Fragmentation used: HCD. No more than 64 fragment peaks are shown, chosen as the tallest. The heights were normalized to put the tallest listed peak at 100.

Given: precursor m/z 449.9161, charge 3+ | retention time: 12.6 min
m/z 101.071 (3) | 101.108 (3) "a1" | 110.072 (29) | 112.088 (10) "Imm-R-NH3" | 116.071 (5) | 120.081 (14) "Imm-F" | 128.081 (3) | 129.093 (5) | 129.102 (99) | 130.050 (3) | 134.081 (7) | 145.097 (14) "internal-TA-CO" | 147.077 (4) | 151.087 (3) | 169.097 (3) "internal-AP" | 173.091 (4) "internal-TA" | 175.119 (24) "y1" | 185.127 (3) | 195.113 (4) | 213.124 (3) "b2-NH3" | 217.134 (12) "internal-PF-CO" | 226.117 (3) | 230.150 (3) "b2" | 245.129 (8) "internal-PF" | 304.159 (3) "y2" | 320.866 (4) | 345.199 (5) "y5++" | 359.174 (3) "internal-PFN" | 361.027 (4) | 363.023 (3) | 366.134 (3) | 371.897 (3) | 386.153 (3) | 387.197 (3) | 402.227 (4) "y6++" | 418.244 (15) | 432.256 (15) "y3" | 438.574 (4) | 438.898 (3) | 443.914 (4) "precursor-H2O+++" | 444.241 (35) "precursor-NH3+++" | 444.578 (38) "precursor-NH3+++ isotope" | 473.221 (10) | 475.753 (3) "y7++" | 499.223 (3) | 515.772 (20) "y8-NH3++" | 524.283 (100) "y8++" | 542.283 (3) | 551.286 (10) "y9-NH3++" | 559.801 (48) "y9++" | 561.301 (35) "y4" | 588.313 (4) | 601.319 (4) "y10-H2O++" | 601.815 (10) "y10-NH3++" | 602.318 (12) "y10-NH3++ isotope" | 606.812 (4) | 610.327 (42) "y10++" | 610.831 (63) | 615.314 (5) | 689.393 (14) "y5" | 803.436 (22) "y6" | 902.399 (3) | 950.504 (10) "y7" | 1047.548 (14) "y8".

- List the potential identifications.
    KTAPFNKEKER	0.99

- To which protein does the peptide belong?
  Sperm-associated antigen 1 (SPAG1, Q07617), residues 743 to 753.

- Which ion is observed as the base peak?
  Identity of m/z 524.283: y8++ - the last 8 residues (PFNKEKER), charge 2+.